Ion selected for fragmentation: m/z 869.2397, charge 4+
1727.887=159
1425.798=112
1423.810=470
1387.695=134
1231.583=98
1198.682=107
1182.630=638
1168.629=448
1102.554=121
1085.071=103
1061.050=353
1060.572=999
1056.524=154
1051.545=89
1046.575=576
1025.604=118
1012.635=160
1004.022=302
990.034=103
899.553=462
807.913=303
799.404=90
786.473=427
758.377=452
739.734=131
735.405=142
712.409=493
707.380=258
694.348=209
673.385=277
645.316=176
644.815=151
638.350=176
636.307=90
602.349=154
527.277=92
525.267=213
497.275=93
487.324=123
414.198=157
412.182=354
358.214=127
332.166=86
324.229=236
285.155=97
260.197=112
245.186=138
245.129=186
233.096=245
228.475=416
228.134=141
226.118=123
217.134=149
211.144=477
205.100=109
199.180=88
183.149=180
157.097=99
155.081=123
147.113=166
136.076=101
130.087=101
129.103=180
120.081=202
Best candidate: TMVSQQEKGIEGVQVIPLIPGAGEIIIADNIIK
Match confidence: 99%
Modified residues: none
Matched intensity: 48%
Protein: ATP-binding cassette sub-family D member 3 (ABCD3, P28288)
Order taken from the database: T1-M2, S4-I10, P17-I19, P20-E24, N30-I31
Peaks accounted for: 147.113 is y1 | 260.197 is y2 | 487.324 is y4 | 602.349 is y5 | 673.385 is y6 | 786.473 is y7 | 899.553 is y8 | 1012.635 is y9 | 1423.810 is y14 | 712.409 is y14++ | 233.096 is b2 | 332.166 is b3 | 1102.554 is b10 | 1231.583 is b11 | 644.815 is b12++ | 1387.695 is b13 | 694.348 is b13++ | 758.377 is b14++ | 807.913 is b15++ | 1727.887 is b16 | 129.103 is y1-H2O | 130.087 is y1-NH3 | 636.307 is b12-NH3++ | 799.404 is b15-NH3++ | 205.100 is a2 | 226.118 is internal PGA | 285.155 is internal GVQ | 324.229 is internal IPL | 412.182 is internal PGAGE | 414.198 is internal EGVQ | 525.267 is internal PGAGEI | 645.316 is b12++ isotope

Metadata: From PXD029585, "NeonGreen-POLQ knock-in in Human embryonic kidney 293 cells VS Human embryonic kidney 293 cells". Derived from Homo sapiens. For digestion, trypsin was used. Which instrument and fragmentation? Orbitrap Exploris 480 and HCD.